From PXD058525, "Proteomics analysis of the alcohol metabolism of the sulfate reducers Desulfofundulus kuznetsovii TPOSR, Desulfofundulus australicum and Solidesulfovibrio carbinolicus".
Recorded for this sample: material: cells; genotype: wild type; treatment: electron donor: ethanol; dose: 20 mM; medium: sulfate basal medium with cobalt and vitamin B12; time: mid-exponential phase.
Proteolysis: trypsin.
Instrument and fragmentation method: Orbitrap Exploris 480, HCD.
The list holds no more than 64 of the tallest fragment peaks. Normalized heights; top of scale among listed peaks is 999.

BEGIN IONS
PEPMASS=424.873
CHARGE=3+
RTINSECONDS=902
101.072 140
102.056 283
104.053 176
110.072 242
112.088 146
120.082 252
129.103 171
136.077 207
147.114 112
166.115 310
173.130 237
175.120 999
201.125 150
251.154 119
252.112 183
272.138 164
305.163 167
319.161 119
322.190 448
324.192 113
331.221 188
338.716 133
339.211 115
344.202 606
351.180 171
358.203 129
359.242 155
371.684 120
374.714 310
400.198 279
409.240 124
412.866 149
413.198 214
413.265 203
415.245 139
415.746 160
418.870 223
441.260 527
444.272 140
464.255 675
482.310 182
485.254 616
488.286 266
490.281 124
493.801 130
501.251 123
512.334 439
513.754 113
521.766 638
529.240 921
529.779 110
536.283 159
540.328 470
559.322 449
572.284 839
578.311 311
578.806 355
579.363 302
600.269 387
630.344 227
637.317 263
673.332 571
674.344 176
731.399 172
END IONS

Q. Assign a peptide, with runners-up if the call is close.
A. DRQEATSYFR [high]

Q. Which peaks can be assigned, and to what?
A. 101.072 Q immonium; 102.056 E immonium; 112.088 R-NH3 immonium; 120.082 F immonium; 136.077 Y immonium; 175.120 y1; 272.138 b2; 305.163 y2-NH3; 322.190 y2; 400.198 b3; 418.870 prec-H2O^3+; 485.254 y3; 529.240 b4; 572.284 y4; 600.269 b5; 673.332 y5

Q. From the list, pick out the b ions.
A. b2, b3, b4 and b5.

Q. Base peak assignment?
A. You are looking at y1 at m/z 175.120, which corresponds to the last residue (R), charge 1+.

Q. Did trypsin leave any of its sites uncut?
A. Missed after R2; count 1.